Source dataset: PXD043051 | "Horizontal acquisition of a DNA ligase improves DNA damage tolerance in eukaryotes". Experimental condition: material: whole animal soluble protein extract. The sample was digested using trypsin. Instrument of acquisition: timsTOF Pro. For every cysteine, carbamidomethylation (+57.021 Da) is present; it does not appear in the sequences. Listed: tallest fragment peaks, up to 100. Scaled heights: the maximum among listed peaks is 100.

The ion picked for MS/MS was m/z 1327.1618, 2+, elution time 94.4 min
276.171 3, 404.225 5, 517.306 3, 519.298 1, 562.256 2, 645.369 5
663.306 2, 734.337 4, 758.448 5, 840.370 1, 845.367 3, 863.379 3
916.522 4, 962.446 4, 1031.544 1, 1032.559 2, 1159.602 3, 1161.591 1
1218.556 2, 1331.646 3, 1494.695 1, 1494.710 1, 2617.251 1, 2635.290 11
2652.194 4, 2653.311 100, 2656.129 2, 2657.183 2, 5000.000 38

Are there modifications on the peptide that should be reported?
None.

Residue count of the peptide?
Peptide length = 23 residues.

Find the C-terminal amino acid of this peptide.
Arginine (R).

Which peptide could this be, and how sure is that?
EGDLFTAEVQQIYQDGTLQLQTR
Confidence: secure, 99%

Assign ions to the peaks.
2653.311	precursor
645.369	y5
404.225	y3
758.448	y6
962.446	b9
734.337	b7
916.522	y8
517.306	y4
1331.646	b12
863.379	b8
276.171	y2
1159.602	y10
845.367	b8-H2O
663.306	b6
1218.556	b11
562.256	b5
1031.544	y9
1494.710	b13

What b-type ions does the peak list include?
b5, b6, b7, b8, b9, b11, b12 and b13.

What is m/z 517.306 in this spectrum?
mz=517.306; ion=y4; description=the last 4 residues (LQTR), charge 1+